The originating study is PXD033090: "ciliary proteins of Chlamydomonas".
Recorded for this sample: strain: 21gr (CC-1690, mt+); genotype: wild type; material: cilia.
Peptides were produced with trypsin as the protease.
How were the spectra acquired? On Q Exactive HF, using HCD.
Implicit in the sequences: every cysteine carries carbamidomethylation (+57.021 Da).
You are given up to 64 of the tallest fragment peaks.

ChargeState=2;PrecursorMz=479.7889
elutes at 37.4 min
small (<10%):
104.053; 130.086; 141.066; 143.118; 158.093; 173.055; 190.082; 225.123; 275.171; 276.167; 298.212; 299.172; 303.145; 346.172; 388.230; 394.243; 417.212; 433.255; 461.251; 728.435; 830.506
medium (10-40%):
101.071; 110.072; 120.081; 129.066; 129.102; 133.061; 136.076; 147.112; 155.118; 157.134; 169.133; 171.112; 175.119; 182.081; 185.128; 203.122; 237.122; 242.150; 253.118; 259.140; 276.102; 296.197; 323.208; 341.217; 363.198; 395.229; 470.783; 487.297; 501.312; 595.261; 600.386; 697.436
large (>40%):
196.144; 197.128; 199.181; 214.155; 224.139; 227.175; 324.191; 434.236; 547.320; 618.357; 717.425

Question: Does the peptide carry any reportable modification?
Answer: No, there is none to report.

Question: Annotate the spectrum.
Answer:
mz,ion
101.071,a1
143.118,internal VA-CO
157.134,internal AL-CO
158.093,y1-NH3
171.112,internal VA
175.119,y1
185.128,internal AL
214.155,a2
224.139,b2-H2O
225.123,b2-NH3
242.150,b2
259.140,y2-NH3
276.167,y2
323.208,b3-H2O
324.191,b3-NH3
341.217,b3
346.172,y3-NH3
363.198,y3
394.243,b4-H2O
395.229,b4-NH3
417.212,y4-NH3
434.236,y4
470.783,precursor-H2O^2
547.320,y5
618.357,y6
717.425,y7
830.506,y8

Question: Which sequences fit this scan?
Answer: QLVALASTR
Certainty: 99%

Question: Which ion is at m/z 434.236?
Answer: The ion y4 gives the peak at m/z 434.236; it corresponds to the last 4 residues (ASTR), charge 1+.